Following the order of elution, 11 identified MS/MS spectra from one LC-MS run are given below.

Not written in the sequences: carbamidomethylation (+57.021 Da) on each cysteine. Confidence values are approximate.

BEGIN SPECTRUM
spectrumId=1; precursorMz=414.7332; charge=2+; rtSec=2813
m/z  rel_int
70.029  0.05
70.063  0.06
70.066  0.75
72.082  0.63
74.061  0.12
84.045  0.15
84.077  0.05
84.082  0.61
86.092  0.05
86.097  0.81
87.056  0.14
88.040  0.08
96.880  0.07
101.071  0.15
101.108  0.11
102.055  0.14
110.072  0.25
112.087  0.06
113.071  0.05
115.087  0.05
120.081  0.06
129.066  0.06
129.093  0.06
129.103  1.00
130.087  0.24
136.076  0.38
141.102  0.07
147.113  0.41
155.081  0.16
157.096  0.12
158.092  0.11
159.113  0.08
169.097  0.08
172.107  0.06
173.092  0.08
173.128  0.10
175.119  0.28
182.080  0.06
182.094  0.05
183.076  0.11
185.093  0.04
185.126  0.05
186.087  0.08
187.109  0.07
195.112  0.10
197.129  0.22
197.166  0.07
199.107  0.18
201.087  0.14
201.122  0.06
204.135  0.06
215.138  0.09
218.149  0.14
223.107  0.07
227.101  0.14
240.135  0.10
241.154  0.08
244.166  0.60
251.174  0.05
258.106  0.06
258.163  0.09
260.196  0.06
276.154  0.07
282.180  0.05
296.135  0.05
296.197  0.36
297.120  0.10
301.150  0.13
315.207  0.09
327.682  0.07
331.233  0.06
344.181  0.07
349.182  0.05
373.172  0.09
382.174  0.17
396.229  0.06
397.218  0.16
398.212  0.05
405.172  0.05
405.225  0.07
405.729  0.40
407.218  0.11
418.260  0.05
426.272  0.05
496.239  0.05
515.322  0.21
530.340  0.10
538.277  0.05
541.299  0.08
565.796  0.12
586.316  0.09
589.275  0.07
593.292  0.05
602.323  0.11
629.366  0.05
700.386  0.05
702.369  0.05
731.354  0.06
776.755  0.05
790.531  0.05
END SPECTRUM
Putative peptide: QANPSLAK
Conf.: near certain
Mass error: +2.1 ppm
Organism: Saccharomyces cerevisiae
Fragment matches:
| m/z | ion |
|---|---|
| 147.11 | y1 |
| 218.15 | y2 |
| 331.23 | y3 |
| 418.26 | y4 |
| 515.32 | y5 |
| 258.16 | y5^2 |
| 629.37 | y6 |
| 700.39 | y7 |
| 129.10 | y1-H2O |
| 130.09 | y1-NH3 |
| 201.12 | y2-NH3 |
| 182.09 | b2-H2O |
| 183.08 | b2-NH3 |
| 296.14 | b3-H2O |
| 297.12 | b3-NH3 |
| 101.07 | a1 |
| 172.11 | a2 |
| 405.73 | prec-H2O^2 |
| 70.07 | Imm-P |
| 84.05 | Imm-Q-NH3 |
| 84.08 | Imm-K-NH3 |
| 86.10 | Imm-L/I |
| 87.06 | Imm-N |
| 101.11 | Imm-K |

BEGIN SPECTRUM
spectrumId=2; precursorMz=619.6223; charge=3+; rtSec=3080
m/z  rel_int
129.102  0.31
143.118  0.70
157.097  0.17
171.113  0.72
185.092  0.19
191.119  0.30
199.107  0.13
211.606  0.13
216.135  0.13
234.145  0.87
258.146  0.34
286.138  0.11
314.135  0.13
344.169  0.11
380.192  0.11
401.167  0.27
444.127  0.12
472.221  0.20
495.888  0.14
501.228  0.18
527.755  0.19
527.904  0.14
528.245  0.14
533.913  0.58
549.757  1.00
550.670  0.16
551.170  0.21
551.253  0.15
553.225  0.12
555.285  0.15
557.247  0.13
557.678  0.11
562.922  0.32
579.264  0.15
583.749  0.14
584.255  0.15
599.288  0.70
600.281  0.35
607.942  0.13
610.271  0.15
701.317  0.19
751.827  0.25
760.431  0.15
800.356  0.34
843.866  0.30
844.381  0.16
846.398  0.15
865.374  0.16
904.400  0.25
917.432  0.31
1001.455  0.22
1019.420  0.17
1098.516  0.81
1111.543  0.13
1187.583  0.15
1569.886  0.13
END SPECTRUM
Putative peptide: AVSPTDSTPPSTHTEDSK
Conf.: near certain
Mass error: +0.8 ppm
Fragment matches:
| m/z | ion |
|---|---|
| 234.15 | y2 |
| 579.26 | y5 |
| 904.40 | y8 |
| 1001.46 | y9 |
| 501.23 | y9^2 |
| 1098.52 | y10 |
| 549.76 | y10^2 |
| 600.28 | y11^2 |
| 701.32 | y13^2 |
| 751.83 | y14^2 |
| 800.36 | y15^2 |
| 533.91 | y15^3 |
| 843.87 | y16^2 |
| 562.92 | y16^3 |
| 171.11 | b2 |
| 258.15 | b3 |
| 129.10 | y1-H2O |
| 216.14 | y2-H2O |
| 143.12 | a2 |
| 157.10 | internal-SP-CO |
| 185.09 | internal-SP |
| 199.11 | internal-PT |
| 286.14 | internal-SPT |
| 314.14 | internal-PTD |
| 401.17 | internal-SPTD |

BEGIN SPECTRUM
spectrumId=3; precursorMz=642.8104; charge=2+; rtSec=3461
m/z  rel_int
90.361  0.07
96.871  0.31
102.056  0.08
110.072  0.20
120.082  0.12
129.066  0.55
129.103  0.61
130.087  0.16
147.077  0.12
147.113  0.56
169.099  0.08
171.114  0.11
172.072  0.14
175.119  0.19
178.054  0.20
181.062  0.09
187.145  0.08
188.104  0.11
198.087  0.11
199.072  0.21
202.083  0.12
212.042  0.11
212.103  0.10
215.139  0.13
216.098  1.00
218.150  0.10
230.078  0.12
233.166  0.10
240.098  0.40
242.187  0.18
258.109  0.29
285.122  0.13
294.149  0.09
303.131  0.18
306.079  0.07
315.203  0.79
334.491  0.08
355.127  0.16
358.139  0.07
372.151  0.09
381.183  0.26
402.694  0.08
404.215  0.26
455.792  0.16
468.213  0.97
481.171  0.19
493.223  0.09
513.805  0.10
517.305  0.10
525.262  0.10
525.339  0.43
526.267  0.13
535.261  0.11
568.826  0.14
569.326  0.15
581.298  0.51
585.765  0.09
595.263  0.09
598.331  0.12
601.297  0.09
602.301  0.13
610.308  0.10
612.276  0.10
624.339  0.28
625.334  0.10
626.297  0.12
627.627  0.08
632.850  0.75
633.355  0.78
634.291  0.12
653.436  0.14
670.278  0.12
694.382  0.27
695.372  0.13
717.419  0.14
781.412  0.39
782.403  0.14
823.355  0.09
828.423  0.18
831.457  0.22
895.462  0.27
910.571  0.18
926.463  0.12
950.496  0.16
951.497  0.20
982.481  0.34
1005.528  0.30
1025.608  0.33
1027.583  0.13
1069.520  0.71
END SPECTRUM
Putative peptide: TNSSNSLISSM(ox)K
Conf.: near certain
Mass error: +2.7 ppm
Organism: Saccharomyces cerevisiae
Fragment matches:
| m/z | ion |
|---|---|
| 147.11 | y1 |
| 294.15 | y2 |
| 381.18 | y3 |
| 468.21 | y4 |
| 581.30 | y5 |
| 694.38 | y6 |
| 781.41 | y7 |
| 895.46 | y8 |
| 982.48 | y9 |
| 1069.52 | y10 |
| 535.26 | y10^2 |
| 216.10 | b2 |
| 303.13 | b3 |
| 129.10 | y1-H2O |
| 130.09 | y1-NH3 |
| 404.22 | y4-CH4SO |
| 717.42 | y7-CH4SO |
| 831.46 | y8-CH4SO |
| 1005.53 | y10-CH4SO |
| 198.09 | b2-H2O |
| 199.07 | b2-NH3 |
| 285.12 | b3-H2O |
| 372.15 | b4-H2O |
| 188.10 | a2 |
| 634.29 | prec-NH3^2 |
Another precursor seems to contribute: EQDGSLKPLPAK (2+), giving y2 218.15, b2 258.11, y3 315.20, y5 525.34, y6 653.44, y9 910.57, y10 1025.61

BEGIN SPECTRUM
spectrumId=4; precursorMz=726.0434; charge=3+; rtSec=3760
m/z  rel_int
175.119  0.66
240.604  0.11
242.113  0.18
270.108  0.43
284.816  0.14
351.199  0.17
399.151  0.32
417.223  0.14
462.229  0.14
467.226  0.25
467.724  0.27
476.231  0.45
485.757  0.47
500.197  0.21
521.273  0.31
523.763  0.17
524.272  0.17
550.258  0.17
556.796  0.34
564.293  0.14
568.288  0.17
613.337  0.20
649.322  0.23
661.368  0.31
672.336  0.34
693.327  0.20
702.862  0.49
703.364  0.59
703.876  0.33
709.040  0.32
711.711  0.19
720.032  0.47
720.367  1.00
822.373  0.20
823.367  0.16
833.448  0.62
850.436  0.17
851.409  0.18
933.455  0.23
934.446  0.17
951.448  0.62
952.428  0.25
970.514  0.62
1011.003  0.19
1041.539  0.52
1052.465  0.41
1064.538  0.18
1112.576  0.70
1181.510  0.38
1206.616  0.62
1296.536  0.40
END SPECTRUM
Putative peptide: RTEYVSNTIAAHDNTSLKR
Conf.: very likely
Mass error: +2.4 ppm
Organism: Saccharomyces cerevisiae
Fragment matches:
| m/z | ion |
|---|---|
| 175.12 | y1 |
| 833.45 | y7 |
| 417.22 | y7^2 |
| 970.51 | y8 |
| 485.76 | y8^2 |
| 1041.54 | y9 |
| 521.27 | y9^2 |
| 1112.58 | y10 |
| 556.80 | y10^2 |
| 613.34 | y11^2 |
| 550.26 | b4 |
| 649.32 | b5 |
| 951.45 | b8 |
| 476.23 | b8^2 |
| 1064.54 | b9 |
| 568.29 | b10^2 |
| 1206.62 | b11 |
| 672.34 | b12^2 |
| 351.20 | y6-NH3^2 |
| 933.46 | b8-H2O |
| 467.23 | b8-H2O^2 |
| 467.72 | b8-NH3^2 |
| 523.76 | b9-H2O^2 |
| 720.03 | prec-H2O^3 |
| 720.37 | prec-NH3^3 |

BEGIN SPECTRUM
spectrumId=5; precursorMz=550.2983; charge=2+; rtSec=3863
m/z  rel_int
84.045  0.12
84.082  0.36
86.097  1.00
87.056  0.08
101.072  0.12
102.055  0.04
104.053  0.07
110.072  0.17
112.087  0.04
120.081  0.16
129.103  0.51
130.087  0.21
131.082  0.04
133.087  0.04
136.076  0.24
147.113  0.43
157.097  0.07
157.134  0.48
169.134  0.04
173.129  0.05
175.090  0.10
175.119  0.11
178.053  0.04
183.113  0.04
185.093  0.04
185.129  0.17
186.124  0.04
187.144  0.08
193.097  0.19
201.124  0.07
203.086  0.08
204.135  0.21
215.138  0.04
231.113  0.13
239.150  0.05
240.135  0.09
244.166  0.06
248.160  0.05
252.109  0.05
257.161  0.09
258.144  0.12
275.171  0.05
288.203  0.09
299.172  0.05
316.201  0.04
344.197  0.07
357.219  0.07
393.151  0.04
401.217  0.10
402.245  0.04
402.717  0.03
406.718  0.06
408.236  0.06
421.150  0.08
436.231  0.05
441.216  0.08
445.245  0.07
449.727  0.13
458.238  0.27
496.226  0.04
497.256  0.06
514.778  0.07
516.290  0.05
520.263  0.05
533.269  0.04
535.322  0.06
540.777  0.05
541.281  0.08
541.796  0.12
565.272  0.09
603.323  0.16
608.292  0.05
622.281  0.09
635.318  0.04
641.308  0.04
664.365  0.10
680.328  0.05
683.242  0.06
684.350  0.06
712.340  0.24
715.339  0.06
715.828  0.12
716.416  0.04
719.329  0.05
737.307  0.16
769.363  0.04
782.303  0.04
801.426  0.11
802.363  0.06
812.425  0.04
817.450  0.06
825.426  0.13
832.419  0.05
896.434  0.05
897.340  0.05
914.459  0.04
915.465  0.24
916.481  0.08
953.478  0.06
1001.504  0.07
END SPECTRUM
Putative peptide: AINHEFLQK
Conf.: near certain
Mass error: -0.1 ppm
Organism: Saccharomyces cerevisiae
Fragment matches:
| m/z | ion |
|---|---|
| 147.11 | y1 |
| 275.17 | y2 |
| 535.32 | y4 |
| 664.37 | y5 |
| 801.43 | y6 |
| 401.22 | y6^2 |
| 915.47 | y7 |
| 458.24 | y7^2 |
| 514.78 | y8^2 |
| 185.13 | b2 |
| 299.17 | b3 |
| 436.23 | b4 |
| 565.27 | b5 |
| 712.34 | b6 |
| 825.43 | b7 |
| 953.48 | b8 |
| 129.10 | y1-H2O |
| 130.09 | y1-NH3 |
| 257.16 | y2-H2O |
| 258.14 | y2-NH3 |
| 449.73 | y7-NH3^2 |
| 157.13 | a2 |
| 408.24 | a4 |
| 684.35 | a6 |
| 252.11 | internal-NH |
| 84.05 | Imm-E-H2O |
| 84.08 | Imm-K-NH3 |
| 86.10 | Imm-L/I |
| 87.06 | Imm-N |
| 101.07 | Imm-Q |
| 102.06 | Imm-E |
| 110.07 | Imm-H |
| 120.08 | Imm-F |

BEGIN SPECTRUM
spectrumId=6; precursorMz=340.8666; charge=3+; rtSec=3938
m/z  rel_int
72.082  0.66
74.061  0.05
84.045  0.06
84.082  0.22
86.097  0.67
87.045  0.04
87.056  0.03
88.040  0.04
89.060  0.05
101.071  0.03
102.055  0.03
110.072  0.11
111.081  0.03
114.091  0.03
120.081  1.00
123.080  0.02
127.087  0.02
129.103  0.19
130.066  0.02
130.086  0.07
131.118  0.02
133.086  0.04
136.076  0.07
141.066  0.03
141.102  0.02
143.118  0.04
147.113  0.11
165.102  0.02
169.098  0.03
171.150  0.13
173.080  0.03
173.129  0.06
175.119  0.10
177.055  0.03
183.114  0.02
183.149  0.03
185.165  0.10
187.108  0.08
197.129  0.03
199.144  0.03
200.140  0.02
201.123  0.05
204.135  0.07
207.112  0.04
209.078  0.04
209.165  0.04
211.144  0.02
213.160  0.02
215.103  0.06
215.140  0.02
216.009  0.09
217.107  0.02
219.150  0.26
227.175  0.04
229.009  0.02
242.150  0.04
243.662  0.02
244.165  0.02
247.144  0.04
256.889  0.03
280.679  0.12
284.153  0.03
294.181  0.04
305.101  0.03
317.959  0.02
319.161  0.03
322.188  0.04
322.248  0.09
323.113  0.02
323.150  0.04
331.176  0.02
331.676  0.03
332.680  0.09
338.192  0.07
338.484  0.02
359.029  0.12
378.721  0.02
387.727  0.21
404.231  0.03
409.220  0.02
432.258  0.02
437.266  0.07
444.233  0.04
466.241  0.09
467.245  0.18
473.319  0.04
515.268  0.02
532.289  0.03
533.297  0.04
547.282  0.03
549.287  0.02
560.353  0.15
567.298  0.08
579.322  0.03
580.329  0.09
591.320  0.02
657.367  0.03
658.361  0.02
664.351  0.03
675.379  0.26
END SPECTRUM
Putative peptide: FVVDSGLRK
Conf.: near certain
Mass error: +1.6 ppm
Organism: Saccharomyces cerevisiae
Fragment matches:
| m/z | ion |
|---|---|
| 147.11 | y1 |
| 74.06 | y1^2 |
| 473.32 | y4 |
| 560.35 | y5 |
| 280.68 | y5^2 |
| 675.38 | y6 |
| 338.19 | y6^2 |
| 387.73 | y7^2 |
| 437.27 | y8^2 |
| 247.14 | b2 |
| 129.10 | y1-H2O |
| 130.09 | y1-NH3 |
| 200.14 | y3-NH3^2 |
| 657.37 | y6-H2O |
| 378.72 | y7-H2O^2 |
| 219.15 | a2 |
| 171.15 | internal-VV-CO |
| 187.11 | internal-VD-CO |
| 199.14 | internal-VV |
| 215.10 | internal-VD |
| 72.08 | Imm-V |
| 84.08 | Imm-K-NH3 |
| 86.10 | Imm-L/I |
| 88.04 | Imm-D |
| 120.08 | Imm-F |

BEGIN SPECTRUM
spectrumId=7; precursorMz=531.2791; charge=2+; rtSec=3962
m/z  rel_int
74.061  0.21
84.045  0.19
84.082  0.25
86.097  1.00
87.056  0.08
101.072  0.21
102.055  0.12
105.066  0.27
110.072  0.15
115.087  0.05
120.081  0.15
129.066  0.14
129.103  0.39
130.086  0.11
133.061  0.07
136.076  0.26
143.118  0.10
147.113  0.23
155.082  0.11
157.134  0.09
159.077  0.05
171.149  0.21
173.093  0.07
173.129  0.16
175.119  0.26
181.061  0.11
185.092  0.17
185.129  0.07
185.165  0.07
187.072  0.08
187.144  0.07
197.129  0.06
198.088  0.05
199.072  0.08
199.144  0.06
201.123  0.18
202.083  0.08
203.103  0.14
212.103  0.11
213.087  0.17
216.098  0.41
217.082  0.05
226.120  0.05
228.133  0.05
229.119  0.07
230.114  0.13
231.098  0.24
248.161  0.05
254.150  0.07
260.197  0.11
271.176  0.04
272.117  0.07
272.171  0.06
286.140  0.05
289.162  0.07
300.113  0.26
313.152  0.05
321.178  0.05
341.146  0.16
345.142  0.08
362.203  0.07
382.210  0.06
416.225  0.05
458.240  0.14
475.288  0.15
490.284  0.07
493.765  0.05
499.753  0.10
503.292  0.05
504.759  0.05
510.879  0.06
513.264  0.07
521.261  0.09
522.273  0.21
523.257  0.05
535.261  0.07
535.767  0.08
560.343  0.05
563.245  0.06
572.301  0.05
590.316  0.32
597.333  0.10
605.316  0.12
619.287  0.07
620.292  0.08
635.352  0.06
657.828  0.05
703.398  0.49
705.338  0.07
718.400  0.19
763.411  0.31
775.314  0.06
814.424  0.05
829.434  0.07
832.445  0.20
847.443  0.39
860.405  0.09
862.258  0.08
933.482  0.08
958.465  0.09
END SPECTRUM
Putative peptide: GATEIDLNTK
Conf.: near certain
Mass error: +3.4 ppm
Organism: Saccharomyces cerevisiae
Fragment matches:
| m/z | ion |
|---|---|
| 147.11 | y1 |
| 248.16 | y2 |
| 362.20 | y3 |
| 475.29 | y4 |
| 590.32 | y5 |
| 703.40 | y6 |
| 832.45 | y7 |
| 933.48 | y8 |
| 129.07 | b2 |
| 230.11 | b3 |
| 129.10 | y1-H2O |
| 130.09 | y1-NH3 |
| 572.30 | y5-H2O |
| 814.42 | y7-H2O |
| 458.24 | y8-H2O^2 |
| 493.77 | y9-H2O^2 |
| 212.10 | b3-H2O |
| 341.15 | b4-H2O |
| 101.07 | a2 |
| 522.27 | prec-H2O^2 |
| 74.06 | Imm-T |
| 84.05 | Imm-E-H2O |
| 84.08 | Imm-K-NH3 |
| 86.10 | Imm-L/I |
| 87.06 | Imm-N |
| 102.06 | Imm-E |

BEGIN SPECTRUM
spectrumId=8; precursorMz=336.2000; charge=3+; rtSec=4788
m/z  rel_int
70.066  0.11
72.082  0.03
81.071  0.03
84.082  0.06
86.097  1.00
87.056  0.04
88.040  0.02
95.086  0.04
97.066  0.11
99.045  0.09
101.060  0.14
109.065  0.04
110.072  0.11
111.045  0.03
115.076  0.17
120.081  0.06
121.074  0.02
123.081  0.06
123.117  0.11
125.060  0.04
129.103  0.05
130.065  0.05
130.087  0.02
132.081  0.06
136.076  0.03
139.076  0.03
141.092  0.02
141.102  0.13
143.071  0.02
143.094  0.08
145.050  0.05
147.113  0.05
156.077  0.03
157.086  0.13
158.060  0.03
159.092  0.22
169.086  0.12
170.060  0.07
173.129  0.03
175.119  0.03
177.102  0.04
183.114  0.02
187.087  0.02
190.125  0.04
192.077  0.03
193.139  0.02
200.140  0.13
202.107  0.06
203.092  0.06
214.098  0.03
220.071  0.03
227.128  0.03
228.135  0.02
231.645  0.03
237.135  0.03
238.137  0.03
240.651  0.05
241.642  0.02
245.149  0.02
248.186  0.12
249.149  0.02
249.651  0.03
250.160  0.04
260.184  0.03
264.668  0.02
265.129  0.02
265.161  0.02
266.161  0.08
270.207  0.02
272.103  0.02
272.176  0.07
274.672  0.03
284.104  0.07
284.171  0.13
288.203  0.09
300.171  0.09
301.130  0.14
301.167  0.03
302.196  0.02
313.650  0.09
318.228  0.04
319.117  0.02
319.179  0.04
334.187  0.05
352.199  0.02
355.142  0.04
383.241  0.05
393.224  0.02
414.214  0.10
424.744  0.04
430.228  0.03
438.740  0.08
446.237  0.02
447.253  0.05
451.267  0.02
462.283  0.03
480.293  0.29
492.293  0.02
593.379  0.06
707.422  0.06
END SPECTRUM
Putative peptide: IWNIPVHK
Conf.: near certain
Mass error: +2.2 ppm
Organism: Saccharomyces cerevisiae
Fragment matches:
| m/z | ion |
|---|---|
| 147.11 | y1 |
| 284.17 | y2 |
| 383.24 | y3 |
| 480.29 | y4 |
| 240.65 | y4^2 |
| 593.38 | y5 |
| 707.42 | y6 |
| 447.25 | y7^2 |
| 300.17 | b2 |
| 414.21 | b3 |
| 129.10 | y1-H2O |
| 130.09 | y1-NH3 |
| 266.16 | y2-H2O |
| 462.28 | y4-H2O |
| 438.74 | y7-NH3^2 |
| 272.18 | a2 |
| 334.19 | internal-PVH |
| 70.07 | Imm-P |
| 72.08 | Imm-V |
| 84.08 | Imm-K-NH3 |
| 86.10 | Imm-L/I |
| 87.06 | Imm-N |
| 110.07 | Imm-H |
| 159.09 | Imm-W |

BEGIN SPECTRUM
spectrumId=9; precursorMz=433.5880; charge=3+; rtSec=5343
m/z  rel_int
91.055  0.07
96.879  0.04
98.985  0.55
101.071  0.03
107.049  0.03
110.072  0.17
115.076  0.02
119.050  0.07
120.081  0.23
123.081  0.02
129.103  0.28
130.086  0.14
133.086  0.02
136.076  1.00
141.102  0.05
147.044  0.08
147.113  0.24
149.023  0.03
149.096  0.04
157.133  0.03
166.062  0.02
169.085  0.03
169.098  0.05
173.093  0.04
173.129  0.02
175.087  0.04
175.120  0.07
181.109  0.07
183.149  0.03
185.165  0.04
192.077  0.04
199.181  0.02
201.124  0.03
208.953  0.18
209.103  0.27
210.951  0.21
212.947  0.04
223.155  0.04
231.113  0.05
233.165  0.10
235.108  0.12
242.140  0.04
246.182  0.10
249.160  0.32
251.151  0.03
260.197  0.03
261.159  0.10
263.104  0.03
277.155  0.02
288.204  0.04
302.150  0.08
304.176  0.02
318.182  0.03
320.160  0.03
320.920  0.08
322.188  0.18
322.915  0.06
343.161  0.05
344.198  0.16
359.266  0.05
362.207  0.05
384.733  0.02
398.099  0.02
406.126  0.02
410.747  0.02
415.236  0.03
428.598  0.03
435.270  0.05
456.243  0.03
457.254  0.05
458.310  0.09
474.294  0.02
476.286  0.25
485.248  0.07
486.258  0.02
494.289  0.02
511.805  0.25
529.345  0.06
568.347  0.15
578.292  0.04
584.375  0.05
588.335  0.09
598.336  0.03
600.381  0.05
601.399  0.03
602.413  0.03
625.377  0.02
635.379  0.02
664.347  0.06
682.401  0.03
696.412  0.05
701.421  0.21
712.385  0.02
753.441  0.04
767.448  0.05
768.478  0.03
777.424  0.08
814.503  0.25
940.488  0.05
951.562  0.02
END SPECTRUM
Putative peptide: YIAHILNDIVK
Conf.: near certain
Mass error: +2.1 ppm
Organism: Saccharomyces cerevisiae
Fragment matches:
| m/z | ion |
|---|---|
| 147.11 | y1 |
| 246.18 | y2 |
| 359.27 | y3 |
| 474.29 | y4 |
| 588.34 | y5 |
| 701.42 | y6 |
| 814.50 | y7 |
| 951.56 | y8 |
| 476.29 | y8^2 |
| 511.81 | y9^2 |
| 568.35 | y10^2 |
| 277.16 | b2 |
| 485.25 | b4 |
| 598.34 | b5 |
| 940.49 | b8 |
| 129.10 | y1-H2O |
| 130.09 | y1-NH3 |
| 249.16 | a2 |
| 457.25 | a4 |
| 181.11 | internal-AH-CO |
| 209.10 | internal-AH |
| 223.16 | internal-HI-CO |
| 251.15 | internal-HI |
| 322.19 | internal-IAH |
| 343.16 | internal-LND |
| 435.27 | internal-IAHI |
| 456.24 | internal-ILND |
| 110.07 | Imm-H |
| 136.08 | Imm-Y |

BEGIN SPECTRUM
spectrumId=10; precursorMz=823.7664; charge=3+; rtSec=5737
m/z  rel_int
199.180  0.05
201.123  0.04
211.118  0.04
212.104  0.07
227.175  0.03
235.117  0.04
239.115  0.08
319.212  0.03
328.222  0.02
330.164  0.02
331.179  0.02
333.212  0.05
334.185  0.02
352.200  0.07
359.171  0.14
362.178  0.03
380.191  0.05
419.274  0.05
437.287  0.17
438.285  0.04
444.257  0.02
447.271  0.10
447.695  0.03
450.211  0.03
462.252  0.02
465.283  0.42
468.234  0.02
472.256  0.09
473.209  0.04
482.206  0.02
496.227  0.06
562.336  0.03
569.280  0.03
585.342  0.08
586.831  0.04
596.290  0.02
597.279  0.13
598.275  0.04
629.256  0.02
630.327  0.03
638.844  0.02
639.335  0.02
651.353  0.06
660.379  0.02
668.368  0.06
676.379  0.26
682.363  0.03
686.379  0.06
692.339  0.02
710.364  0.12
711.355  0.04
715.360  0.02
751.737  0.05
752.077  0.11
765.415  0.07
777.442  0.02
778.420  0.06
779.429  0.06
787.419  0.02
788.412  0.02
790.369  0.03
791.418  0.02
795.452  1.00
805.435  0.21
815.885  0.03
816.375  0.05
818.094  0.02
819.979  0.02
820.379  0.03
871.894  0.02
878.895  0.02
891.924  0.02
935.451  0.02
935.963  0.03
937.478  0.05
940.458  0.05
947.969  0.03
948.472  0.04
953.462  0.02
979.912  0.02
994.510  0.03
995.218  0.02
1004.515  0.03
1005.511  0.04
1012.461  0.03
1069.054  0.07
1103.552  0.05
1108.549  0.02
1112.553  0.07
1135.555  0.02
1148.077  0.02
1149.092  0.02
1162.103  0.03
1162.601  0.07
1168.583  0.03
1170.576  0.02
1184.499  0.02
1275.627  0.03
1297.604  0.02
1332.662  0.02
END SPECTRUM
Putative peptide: TDIIRPEDLDEERAQLLESVK
Conf.: very likely
Mass error: +0.6 ppm
Organism: Saccharomyces cerevisiae
Fragment matches:
| m/z | ion |
|---|---|
| 333.21 | y3 |
| 462.25 | y4 |
| 444.26 | y8^2 |
| 586.83 | y10^2 |
| 651.35 | y11^2 |
| 765.42 | y13^2 |
| 935.96 | y16^2 |
| 751.74 | y19^3 |
| 330.16 | b3 |
| 940.46 | b8 |
| 1168.58 | b10 |
| 1297.60 | b11 |
| 947.97 | b16^2 |
| 1004.52 | b17^2 |
| 1069.05 | b18^2 |
| 1112.55 | b19^2 |
| 1162.10 | b20^2 |
| 1005.51 | y17-NH3^2 |
| 1103.55 | b19-H2O^2 |
| 818.09 | prec-NH3^3 |
| 752.08 | y19^3 isotope |
| 948.47 | b16^2 isotope |
| 1162.60 | b20^2 isotope |

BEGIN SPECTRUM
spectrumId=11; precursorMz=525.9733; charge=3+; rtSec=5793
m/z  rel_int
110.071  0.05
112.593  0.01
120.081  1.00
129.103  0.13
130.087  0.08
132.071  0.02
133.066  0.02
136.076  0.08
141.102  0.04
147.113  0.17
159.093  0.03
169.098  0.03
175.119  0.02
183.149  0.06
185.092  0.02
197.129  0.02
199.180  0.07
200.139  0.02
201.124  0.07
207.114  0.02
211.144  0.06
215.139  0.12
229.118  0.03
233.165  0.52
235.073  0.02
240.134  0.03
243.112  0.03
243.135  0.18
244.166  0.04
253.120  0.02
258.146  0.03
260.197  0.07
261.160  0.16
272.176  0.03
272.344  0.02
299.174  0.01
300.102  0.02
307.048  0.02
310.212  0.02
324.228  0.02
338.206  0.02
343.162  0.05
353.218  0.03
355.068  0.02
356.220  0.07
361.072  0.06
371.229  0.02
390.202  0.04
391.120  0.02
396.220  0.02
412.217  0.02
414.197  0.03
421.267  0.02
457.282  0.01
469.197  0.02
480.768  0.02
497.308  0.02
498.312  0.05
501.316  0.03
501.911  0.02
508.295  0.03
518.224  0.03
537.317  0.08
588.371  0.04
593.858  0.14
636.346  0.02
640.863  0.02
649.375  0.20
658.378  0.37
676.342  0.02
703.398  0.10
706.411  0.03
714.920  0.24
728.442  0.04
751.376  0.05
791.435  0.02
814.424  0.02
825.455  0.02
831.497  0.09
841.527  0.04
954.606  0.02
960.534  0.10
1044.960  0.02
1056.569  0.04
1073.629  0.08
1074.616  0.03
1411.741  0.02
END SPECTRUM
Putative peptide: FLELLEKDNTLIK
Conf.: near certain
Mass error: +3.9 ppm
Organism: Saccharomyces cerevisiae
Fragment matches:
| m/z | ion |
|---|---|
| 147.11 | y1 |
| 260.20 | y2 |
| 588.37 | y5 |
| 703.40 | y6 |
| 831.50 | y7 |
| 960.53 | y8 |
| 480.77 | y8^2 |
| 1073.63 | y9 |
| 537.32 | y9^2 |
| 593.86 | y10^2 |
| 658.38 | y11^2 |
| 714.92 | y12^2 |
| 261.16 | b2 |
| 390.20 | b3 |
| 129.10 | y1-H2O |
| 130.09 | y1-NH3 |
| 649.38 | y11-H2O^2 |
| 706.41 | y12-NH3^2 |
| 233.17 | a2 |
| 197.13 | internal-TL-H2O |
| 215.14 | internal-TL |
| 240.13 | internal-EK-H2O |
| 243.14 | internal-LE |
| 258.15 | internal-EK |
| 338.21 | internal-LEL-H2O |
| 353.22 | internal-LEK-H2O |
| 356.22 | internal-LEL |
| 371.23 | internal-LEK |
| 120.08 | Imm-F |

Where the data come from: Organism: Saccharomyces cerevisiae. The study asks how nucleocytoplasmic shuttling of the yeast mRNA decay factor Xrn1, imported by the karyopherin Kap120 through two nuclear localization sequences, controls mRNA synthesis and decay. Proteomics runs profile the interactome of FLAG-tagged Xrn1 purified from yeast. The sample: treatment: anti-FLAG pull-down (bait Xrn1-FLAG); extract: SDS-PAGE in-gel tryptic digest. Protease used: trypsin. Instrument: Q Exactive; fragmentation: HCD.